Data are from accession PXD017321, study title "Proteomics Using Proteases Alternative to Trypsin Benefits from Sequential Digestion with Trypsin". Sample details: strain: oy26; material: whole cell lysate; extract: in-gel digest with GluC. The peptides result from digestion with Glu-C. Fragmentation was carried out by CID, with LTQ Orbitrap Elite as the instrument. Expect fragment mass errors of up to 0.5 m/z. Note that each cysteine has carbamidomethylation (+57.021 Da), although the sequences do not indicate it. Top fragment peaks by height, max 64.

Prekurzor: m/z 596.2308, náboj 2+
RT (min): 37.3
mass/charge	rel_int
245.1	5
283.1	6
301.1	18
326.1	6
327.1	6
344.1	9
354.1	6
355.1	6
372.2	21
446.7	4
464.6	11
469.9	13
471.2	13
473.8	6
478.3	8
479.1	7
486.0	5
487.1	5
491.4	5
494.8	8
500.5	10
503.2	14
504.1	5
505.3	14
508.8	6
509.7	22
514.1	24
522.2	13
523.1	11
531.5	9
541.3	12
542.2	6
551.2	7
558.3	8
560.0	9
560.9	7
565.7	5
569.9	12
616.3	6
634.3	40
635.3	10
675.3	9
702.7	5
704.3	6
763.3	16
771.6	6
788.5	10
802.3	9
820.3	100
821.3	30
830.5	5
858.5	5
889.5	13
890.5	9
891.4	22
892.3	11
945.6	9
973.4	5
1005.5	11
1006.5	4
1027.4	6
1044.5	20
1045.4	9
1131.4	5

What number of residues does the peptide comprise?
11 residues in total.

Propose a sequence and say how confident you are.
ADNAGEYHDAE (confident, 99%)

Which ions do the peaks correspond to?
y7 = 820.3; y5 = 634.3; y7 isotope = 821.3; y8 = 891.4; b4 = 372.2; b10 = 1044.5; b3 = 301.1; y6 = 763.3; y9^2 = 503.2; y4 = 471.2; b6-NH3 = 541.3; y9 = 1005.5; y8 isotope = 892.3; y5 isotope = 635.3; b10 isotope = 1045.4; a4 = 344.1; b6 = 558.3; y5-H2O = 616.3; b3-H2O = 283.1; b4-NH3 = 355.1; b4-H2O = 354.1; b7-NH3 = 704.3; b10-NH3 = 1027.4; b8 = 858.5; b9 = 973.4; y9 isotope = 1006.5

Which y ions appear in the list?
y4, y5, y6, y7, y8 and y9.

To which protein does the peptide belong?
Plasma membrane ATPase 1 (pma1, P09627), residues 2 to 12.